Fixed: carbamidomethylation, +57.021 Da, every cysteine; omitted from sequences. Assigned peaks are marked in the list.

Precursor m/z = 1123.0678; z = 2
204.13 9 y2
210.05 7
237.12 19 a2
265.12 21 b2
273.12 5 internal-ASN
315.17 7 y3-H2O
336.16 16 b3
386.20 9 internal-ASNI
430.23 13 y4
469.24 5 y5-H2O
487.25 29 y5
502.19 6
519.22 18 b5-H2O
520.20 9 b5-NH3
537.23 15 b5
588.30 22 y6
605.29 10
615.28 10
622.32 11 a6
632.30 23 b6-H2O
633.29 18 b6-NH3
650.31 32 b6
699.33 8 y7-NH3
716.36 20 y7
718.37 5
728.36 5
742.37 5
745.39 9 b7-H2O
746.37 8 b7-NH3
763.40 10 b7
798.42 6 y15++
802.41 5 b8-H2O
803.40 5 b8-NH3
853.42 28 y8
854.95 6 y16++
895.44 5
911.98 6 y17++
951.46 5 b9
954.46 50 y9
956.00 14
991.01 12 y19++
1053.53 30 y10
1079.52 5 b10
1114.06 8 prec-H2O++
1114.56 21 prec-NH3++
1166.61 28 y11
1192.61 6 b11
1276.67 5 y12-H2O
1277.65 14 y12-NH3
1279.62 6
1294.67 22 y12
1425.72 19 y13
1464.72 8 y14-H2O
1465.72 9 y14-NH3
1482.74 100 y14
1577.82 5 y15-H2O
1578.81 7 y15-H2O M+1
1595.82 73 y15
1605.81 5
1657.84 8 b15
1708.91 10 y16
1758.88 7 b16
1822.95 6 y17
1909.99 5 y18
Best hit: TYASNILGMQLVTHQTGPEGK
Assignment confidence: very strong
Other contenders: none
Modifications: none; Elemental formula: C97H157N27O32S; Mass error: +0.1 ppm; Backbone bonds with an ion: 17 of 20; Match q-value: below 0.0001; Source protein: Succinate--CoA ligase [ADP-forming] subunit beta (sucC, Q0KE75); Location: 71-91; Protein's organism: Cupriavidus necator; Neutral mass: 2244.121 Da

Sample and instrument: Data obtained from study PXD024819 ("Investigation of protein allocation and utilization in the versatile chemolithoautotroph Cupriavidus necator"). The sample derives from Cupriavidus necator H16. Experimental condition: strain: H16 (DSM 428); genome: GCA_000009285.2; material: whole cells; setting: chemostat steady state; medium: minimal medium, ammonium limitation (fructose carbon source); dilution rate: 0.20 per hour. Proteolytic enzyme: trypsin. Mass spectrometer: Q Exactive HF. Fragmentation method: HCD.